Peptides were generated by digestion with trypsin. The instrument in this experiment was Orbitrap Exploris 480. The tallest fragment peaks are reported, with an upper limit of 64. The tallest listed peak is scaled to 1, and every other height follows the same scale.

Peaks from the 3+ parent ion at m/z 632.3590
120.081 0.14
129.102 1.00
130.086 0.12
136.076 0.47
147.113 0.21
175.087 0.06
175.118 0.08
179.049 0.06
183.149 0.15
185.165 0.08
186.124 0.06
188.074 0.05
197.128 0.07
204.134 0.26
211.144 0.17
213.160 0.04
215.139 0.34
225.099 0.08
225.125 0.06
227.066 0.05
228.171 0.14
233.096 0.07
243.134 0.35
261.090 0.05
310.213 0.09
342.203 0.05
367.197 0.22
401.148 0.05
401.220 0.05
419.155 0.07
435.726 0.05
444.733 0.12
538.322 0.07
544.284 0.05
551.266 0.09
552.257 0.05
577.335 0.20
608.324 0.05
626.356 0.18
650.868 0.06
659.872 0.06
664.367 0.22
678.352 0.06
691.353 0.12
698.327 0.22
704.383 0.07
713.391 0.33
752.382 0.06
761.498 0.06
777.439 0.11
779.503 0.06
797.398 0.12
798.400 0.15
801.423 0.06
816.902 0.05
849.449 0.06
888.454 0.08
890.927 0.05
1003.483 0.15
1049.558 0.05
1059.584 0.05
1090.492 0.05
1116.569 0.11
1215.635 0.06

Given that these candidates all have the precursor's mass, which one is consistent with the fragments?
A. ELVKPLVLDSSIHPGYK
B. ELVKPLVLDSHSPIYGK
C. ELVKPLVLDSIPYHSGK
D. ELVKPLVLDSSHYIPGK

The peptide is ELVKPLVLDSHSPIYGK (B). Tally of matched b and y ions: 15 for A, 19 for B, 15 for C and 17 for D.

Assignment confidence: 99%
Ions assigned: 129.102 [y1-H2O], 136.076 [immonium Y], 243.134 [b2], 215.139 [a2], 713.391 [y13 2+], 204.134 [y2], 664.367 [y6], 367.197 [y3], 147.113 [y1], 577.335 [y5], 626.356 [precursor-H2O 3+], 211.144 [internal PL], 183.149 [internal PL-CO], 1003.483 [y9], 228.171 [internal VK], 444.733 [y8 2+], 130.086 [y1-NH3], 1116.569 [y10], 777.439 [y14 2+], 310.213 [internal PLV], 888.454 [y8], 225.099 [internal SH], 185.165 [internal LV-CO], 704.383 [y13-H2O 2+], 538.322 [internal PLVLD], 650.868 [b12-H2O 2+], 779.503 [b7], 186.124 [y2-H2O], 659.872 [b12 2+], 225.125 [b2-H2O], 801.423 [y7], 1215.635 [y11], 761.498 [b7-H2O], 608.324 [y11 2+], 401.220 [y7 2+], 342.203 [b3], 435.726 [y8-H2O 2+], 213.160 [internal LV]